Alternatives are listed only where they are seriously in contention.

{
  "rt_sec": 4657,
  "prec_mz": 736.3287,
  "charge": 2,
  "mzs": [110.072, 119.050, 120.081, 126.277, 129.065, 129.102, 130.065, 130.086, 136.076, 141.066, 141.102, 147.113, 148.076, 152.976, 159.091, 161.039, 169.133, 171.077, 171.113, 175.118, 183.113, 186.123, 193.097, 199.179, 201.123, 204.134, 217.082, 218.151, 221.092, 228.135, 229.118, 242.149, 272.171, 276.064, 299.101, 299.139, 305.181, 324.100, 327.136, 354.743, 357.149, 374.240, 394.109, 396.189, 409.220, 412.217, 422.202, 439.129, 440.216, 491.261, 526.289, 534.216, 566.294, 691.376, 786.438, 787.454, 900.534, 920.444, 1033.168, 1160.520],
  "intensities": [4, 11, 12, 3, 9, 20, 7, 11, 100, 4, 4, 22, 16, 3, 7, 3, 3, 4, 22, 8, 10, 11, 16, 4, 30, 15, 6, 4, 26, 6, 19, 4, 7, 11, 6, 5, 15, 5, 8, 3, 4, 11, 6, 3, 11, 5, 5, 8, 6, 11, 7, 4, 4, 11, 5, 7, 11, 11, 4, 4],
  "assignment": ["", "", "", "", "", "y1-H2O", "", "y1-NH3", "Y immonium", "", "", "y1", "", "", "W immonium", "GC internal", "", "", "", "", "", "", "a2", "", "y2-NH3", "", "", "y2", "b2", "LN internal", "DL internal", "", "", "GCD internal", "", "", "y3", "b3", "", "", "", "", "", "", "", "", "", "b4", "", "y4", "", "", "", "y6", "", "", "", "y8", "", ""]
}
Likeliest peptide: YGCDLNDSLWSAK
Certainty: almost certain
Mods: none; Elemental formula: C64H94N16O22S; Calculated monoisotopic mass: 1470.6449 Da; Precursor error: -1.4 ppm; Share of listed intensity explained: 54%; Precursor neutral mass: 1470.643 Da

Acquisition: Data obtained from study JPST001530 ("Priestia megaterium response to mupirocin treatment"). The sample comes from Priestia megaterium NBRC 15308 = ATCC 14581. Sample conditions: strain: NBRC 15308 (ATCC 14581). The peptides come from proteins digested with trypsin. Tandem mass spectra were obtained on Q Exactive.